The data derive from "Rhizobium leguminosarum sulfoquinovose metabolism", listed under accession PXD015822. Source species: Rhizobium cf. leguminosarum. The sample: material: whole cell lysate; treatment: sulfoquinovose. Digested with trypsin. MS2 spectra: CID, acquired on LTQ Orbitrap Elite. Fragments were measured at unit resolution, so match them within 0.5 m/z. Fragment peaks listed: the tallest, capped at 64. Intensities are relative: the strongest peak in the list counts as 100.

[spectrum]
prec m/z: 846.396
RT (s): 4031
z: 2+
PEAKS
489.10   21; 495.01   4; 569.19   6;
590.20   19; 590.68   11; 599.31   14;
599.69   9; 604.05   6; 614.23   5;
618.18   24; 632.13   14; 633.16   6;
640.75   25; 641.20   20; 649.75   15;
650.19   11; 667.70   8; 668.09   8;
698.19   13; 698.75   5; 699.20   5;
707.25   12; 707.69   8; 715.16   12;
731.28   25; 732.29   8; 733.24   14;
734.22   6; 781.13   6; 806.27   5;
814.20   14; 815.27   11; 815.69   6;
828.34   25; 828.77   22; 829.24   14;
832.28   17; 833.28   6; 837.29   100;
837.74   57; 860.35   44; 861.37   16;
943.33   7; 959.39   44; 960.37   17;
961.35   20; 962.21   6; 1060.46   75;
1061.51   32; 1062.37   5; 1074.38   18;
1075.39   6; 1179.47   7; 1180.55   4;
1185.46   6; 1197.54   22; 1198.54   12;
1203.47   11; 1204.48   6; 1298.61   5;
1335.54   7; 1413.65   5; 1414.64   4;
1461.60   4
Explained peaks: y(4) = 489.10 | y(5) = 618.18 | y(6) = 731.28 | y(7) = 860.35 | y(8) = 959.39 | y(9) = 1060.46 | y(10) = 1197.54 | y(10)++ = 599.31 | y(11) = 1298.61 | y(11)++ = 649.75 | y(12) = 1413.65 | y(12)++ = 707.25 | b(4) = 495.01 | b(5) = 632.13 | b(6) = 733.24 | b(7) = 832.28 | b(8) = 961.35 | b(9) = 1074.38 | b(10) = 1203.47 | y(10)-H2O = 1179.47 | y(10)-H2O++ = 590.20 | y(11)-H2O++ = 640.75 | b(5)-H2O = 614.23 | b(6)-H2O = 715.16 | b(7)-H2O = 814.20 | b(8)-H2O = 943.33 | b(10)-H2O = 1185.46 | prec-H2O++ = 837.29 | b(5) 13C = 633.16 | y(6) 13C = 732.29 | b(6) 13C = 734.22 | b(7) 13C = 833.28 | y(7) 13C = 861.37 | y(8) 13C = 960.37 | b(8) 13C = 962.21 | y(9) 13C = 1061.51 | b(9) 13C = 1075.39 | y(10) 13C = 1198.54 | b(10) 13C = 1204.48 | y(12) 13C = 1414.64
Putative IDs:
1. MFDTHTVEIEWAGR (very strong)
Molecular formula: C75H110N20O23S
Calculated mass: 1690.7773 Da
Matched intensity: 72%
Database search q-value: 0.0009
Measured neutral mass: 1690.777 Da
Order not fixed by the main ion series: M1-F2, W11-R14